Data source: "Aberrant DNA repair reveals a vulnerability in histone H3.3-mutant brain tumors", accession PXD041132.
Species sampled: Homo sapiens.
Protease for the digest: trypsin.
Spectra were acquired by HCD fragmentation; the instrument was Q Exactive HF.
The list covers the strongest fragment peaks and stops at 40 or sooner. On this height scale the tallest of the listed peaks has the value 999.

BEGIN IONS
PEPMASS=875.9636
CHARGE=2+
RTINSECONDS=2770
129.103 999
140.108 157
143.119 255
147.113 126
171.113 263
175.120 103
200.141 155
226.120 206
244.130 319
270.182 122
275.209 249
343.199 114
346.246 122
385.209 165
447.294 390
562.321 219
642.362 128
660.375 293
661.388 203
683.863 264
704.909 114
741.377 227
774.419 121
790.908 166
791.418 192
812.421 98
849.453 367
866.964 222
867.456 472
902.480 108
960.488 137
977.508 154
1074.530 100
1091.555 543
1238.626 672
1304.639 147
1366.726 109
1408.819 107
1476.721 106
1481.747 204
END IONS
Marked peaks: y1-H2O = 129.103; a2 = 143.119; y1 = 147.113; b2 = 171.113; internal AK = 200.141; internal DK = 244.130; b3 = 270.182; y2 = 275.209; internal VDK = 343.199; y3 = 346.246; b4 = 385.209; y4 = 447.294; y5 = 562.321; b6-H2O = 642.362; b6 = 660.375; y6 = 661.388; y12^2+ = 683.863; y13^2+ = 741.377; b7 = 774.419; y14^2+ = 790.908; y8 = 849.453; precursor-H2O^2+ = 866.964; precursor-NH3^2+ = 867.456; b8 = 902.480; y9-NH3 = 960.488; y9 = 977.508; y10-NH3 = 1074.530; y10 = 1091.555; y11 = 1238.626; b12 = 1304.639; y12 = 1366.726; b14 = 1476.721; y13 = 1481.747
Best match: GLVDKFNQGMVDTAKK (very strong)
Calculated mass: 1749.9084 Da; Explained intensity: 89%; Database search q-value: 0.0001; Observed mass: 1749.913 Da; Residues the ladder does not order: G1-L2, G9-M10